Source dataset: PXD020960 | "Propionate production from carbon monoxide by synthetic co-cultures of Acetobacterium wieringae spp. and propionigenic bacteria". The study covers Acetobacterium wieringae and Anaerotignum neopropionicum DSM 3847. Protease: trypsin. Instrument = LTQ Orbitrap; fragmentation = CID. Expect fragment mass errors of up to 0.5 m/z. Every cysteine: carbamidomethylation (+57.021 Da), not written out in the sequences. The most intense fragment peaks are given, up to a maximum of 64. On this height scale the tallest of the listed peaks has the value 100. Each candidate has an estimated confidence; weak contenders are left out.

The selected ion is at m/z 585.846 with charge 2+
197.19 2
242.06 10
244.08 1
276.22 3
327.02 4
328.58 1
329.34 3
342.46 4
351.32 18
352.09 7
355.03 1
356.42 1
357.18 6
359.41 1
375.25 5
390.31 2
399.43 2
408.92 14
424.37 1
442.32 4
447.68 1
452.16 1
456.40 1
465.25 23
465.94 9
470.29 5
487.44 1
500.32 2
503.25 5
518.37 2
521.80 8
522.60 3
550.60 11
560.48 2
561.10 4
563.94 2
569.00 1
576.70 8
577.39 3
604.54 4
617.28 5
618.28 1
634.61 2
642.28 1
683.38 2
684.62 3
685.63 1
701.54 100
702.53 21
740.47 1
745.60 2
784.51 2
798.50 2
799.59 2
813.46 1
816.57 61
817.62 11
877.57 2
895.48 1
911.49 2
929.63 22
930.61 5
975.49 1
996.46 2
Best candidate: AGIIDPTKVTR
ID confidence: 99%
Elemental formula: C51H91N15O16
Calculated monoisotopic mass: 1169.6768 Da
Share of listed intensity explained: 77%
Cleavages seen: 9 of 10
Protein match: Chaperonin GroEL (groL, A0A1F2PEH1)
Protein's organism: Acetobacterium wieringae
Measured neutral mass: 1169.677 Da
Peaks accounted for:
m/z 242.06: b3
m/z 276.22: y2
m/z 351.32: y6++
m/z 357.18: y3-H2O
m/z 375.25: y3
m/z 408.92: y7++
m/z 442.32: a5
m/z 465.25: y8++
m/z 470.29: b5
m/z 503.25: y4
m/z 521.80: y9++
m/z 550.60: y10++
m/z 604.54: y5
m/z 701.54: y6
m/z 702.53: y6 iso1
m/z 798.50: y7-H2O
m/z 816.57: y7
m/z 817.62: y7 iso1
m/z 877.57: b9-H2O
m/z 929.63: y8
m/z 930.61: y8 iso1